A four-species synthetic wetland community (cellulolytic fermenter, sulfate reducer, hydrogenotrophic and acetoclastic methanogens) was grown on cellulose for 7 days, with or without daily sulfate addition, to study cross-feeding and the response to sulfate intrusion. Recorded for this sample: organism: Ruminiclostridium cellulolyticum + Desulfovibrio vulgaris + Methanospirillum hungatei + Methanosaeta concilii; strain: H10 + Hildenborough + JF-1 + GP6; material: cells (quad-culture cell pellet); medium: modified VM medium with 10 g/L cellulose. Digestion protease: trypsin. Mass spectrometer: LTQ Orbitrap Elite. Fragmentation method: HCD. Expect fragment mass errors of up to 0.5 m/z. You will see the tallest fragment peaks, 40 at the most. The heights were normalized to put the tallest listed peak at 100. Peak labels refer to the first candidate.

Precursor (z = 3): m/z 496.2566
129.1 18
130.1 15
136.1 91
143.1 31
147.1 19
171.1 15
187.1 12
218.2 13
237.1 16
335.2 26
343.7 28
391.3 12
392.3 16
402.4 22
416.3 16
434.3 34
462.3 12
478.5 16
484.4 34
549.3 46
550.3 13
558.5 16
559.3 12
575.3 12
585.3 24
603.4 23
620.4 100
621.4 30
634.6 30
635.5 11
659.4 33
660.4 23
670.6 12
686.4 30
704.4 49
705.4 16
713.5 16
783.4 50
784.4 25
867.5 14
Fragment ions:
mz,ion
147.1,y_1 +K
335.2,y_3 +ST
434.3,y_4 +V
549.3,y_5 +D
783.4,y_7 +YA
392.3,y_7(2+)
603.4,b_5
704.4,b_6 +T
867.5,b_7 +Y
129.1,y_1-H2O
416.3,y_4-H2O
585.3,b_5-H2O
686.4,b_6-H2O
343.7,b_6-H2O(2+)
575.3,a_5
484.4,b_4-H2O or y_9-H2O(2+)
620.4,y_6 or b_11(2+)
136.1,imm(Y)
550.3,y_5 13C
705.4,b_6 13C
784.4,y_7 13C
Sequences that fit:
#1 MRLTTTYADVSTK (0.99)
PTMs: none; Theoretical neutral mass: 1485.7497 Da; Matched intensity: 66%; Cleavages seen: 7 of 12; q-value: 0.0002; From protein: Peptidase S74 domain-containing protein (Ccel_1519, B8I245); Protein's organism: Ruminiclostridium cellulolyticum; Precursor neutral mass: 1485.748 Da; Order taken from the database: M1-T5, S11-T12